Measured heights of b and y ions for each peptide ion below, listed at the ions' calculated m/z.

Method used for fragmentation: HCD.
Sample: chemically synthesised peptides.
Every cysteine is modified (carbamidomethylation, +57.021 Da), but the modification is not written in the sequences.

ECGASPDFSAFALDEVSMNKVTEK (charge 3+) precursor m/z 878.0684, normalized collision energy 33
1610.809 (Intensität 0.392) (y14)
1463.741 (Intensität 0.542) (y13)
1392.704 (Intensität 0.509) (y12)
1279.620 (Intensität 0.851) (y11)
1164.593 (Intensität 0.280) (y10)
1064.517 (Intensität 0.721) (y19 2+)
1035.550 (Intensität 0.436) (y9)
958.477 (Intensität 0.303) (y17 2+)
936.482 (Intensität 1.000) (y8)
884.943 (Intensität 0.361) (y16 2+)
849.450 (Intensität 0.353) (y7)
841.427 (Intensität 0.468) (y15 2+)
718.409 (Intensität 0.234) (y6)
696.856 (Intensität 0.167) (y12 2+)
640.314 (Intensität 0.147) (y11 2+)
604.366 (Intensität 0.170) (y5)
476.271 (Intensität 0.333) (y4)
468.745 (Intensität 0.188) (y8 2+)
377.203 (Intensität 0.643) (y3)
347.102 (Intensität 0.426) (b3)
290.081 (Intensität 0.466) (b2)
147.113 (Intensität 0.398) (y1)

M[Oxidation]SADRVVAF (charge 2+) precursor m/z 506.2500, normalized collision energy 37
864.457 (Intensität 0.292) (y8)
846.414 (Intensität 0.111) (b8)
777.425 (Intensität 0.340) (y7)
775.377 (Intensität 0.182) (b7)
706.388 (Intensität 0.192) (y6)
676.308 (Intensität 0.230) (b6)
591.361 (Intensität 0.110) (y5)
577.240 (Intensität 0.167) (b5)
388.192 (Intensität 0.022) (b7 2+)
338.658 (Intensität 0.101) (b6 2+)
306.112 (Intensität 0.017) (b3)
289.124 (Intensität 0.082) (b5 2+)
237.123 (Intensität 0.374) (y2)
235.075 (Intensität 0.129) (b2)
166.086 (Intensität 1.000) (y1)

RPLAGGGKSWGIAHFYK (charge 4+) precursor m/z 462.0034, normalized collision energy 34
1108.557 (Intensität 0.129) (y9)
1021.525 (Intensität 0.105) (y8)
835.446 (Intensität 0.421) (y7)
824.474 (Intensität 0.040) (b9)
796.423 (Intensität 0.040) (y15 2+)
778.425 (Intensität 0.075) (y6)
739.881 (Intensität 0.101) (y14 2+)
737.442 (Intensität 0.210) (b8)
704.362 (Intensität 0.190) (y13 2+)
694.881 (Intensität 0.219) (b14 2+)
675.851 (Intensität 0.064) (y12 2+)
665.341 (Intensität 0.605) (y5)
618.830 (Intensität 0.036) (y10 2+)
609.347 (Intensität 0.523) (b7)
594.303 (Intensität 0.421) (y4)
590.833 (Intensität 0.080) (b12 2+)
566.967 (Intensität 0.032) (b16 3+)
554.782 (Intensität 0.098) (y9 2+)
552.325 (Intensität 0.255) (b6)
534.291 (Intensität 0.274) (b11 2+)
505.780 (Intensität 0.030) (b10 2+)
495.304 (Intensität 0.194) (b5)
493.589 (Intensität 0.029) (y14 3+)
469.910 (Intensität 0.046) (y13 3+)
463.590 (Intensität 0.119) (b14 3+)
457.245 (Intensität 0.624) (y3)
450.903 (Intensität 0.044) (y12 3+)
438.282 (Intensität 0.283) (b4)
418.227 (Intensität 0.092) (y7 2+)
412.741 (Intensität 0.138) (b9 2+)
389.716 (Intensität 0.050) (y6 2+)
367.245 (Intensität 1.000) (b3)
333.174 (Intensität 0.161) (y5 2+)
310.176 (Intensität 0.397) (y2)
297.655 (Intensität 0.293) (y4 2+)
276.666 (Intensität 0.041) (b6 2+)
254.161 (Intensität 0.475) (b2)
248.156 (Intensität 0.066) (b5 2+)
147.113 (Intensität 0.524) (y1)

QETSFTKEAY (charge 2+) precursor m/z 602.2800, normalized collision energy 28
1075.494 (Intensität 0.060) (y9)
1022.479 (Intensität 0.100) (b9)
951.442 (Intensität 0.057) (b8)
946.452 (Intensität 0.433) (y8)
845.404 (Intensität 0.310) (y7)
822.399 (Intensität 0.013) (b7)
758.372 (Intensität 0.367) (y6)
611.304 (Intensität 0.620) (y5)
511.743 (Intensität 0.201) (b9 2+)
510.256 (Intensität 0.305) (y4)
476.225 (Intensität 0.057) (b8 2+)
473.729 (Intensität 0.056) (y8 2+)
446.188 (Intensität 0.015) (b4)
423.206 (Intensität 0.027) (y7 2+)
382.161 (Intensität 0.058) (y3)
379.690 (Intensität 0.029) (y6 2+)
359.156 (Intensität 0.099) (b3)
258.108 (Intensität 0.441) (b2)
253.118 (Intensität 0.340) (y2)
182.081 (Intensität 1.000) (y1)

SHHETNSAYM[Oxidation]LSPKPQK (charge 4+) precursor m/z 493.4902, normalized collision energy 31
944.523 (Intensität 0.046) (y8)
864.359 (Intensität 0.054) (b8)
797.488 (Intensität 0.256) (y7)
706.290 (Intensität 0.110) (b6)
690.353 (Intensität 0.113) (y12 2+)
684.404 (Intensität 0.345) (y6)
644.275 (Intensität 0.077) (b11 2+)
633.332 (Intensität 0.266) (y11 2+)
597.372 (Intensität 0.633) (y5)
592.247 (Intensität 0.073) (b5)
589.816 (Intensität 0.227) (y10 2+)
587.733 (Intensität 0.207) (b10 2+)
554.297 (Intensität 0.614) (y9 2+)
537.268 (Intensität 0.059) (y14 3+)
514.215 (Intensität 0.309) (b9 2+)
500.319 (Intensität 0.055) (y4)
494.254 (Intensität 1.000) (y13 3+)
491.200 (Intensität 0.191) (b4)
472.765 (Intensität 0.275) (y8 2+)
458.863 (Intensität 0.037) (b12 3+)
432.683 (Intensität 0.229) (b8 2+)
397.165 (Intensität 0.343) (b7 2+)
392.158 (Intensität 0.072) (b10 3+)
372.224 (Intensität 0.641) (y3)
369.867 (Intensität 0.077) (y9 3+)
362.157 (Intensität 0.195) (b3)
353.649 (Intensität 0.272) (b6 2+)
342.706 (Intensität 0.106) (y6 2+)
299.190 (Intensität 0.105) (y5 2+)
296.627 (Intensität 0.287) (b5 2+)
246.104 (Intensität 0.072) (b4 2+)
225.098 (Intensität 0.140) (b2)
147.113 (Intensität 0.272) (y1)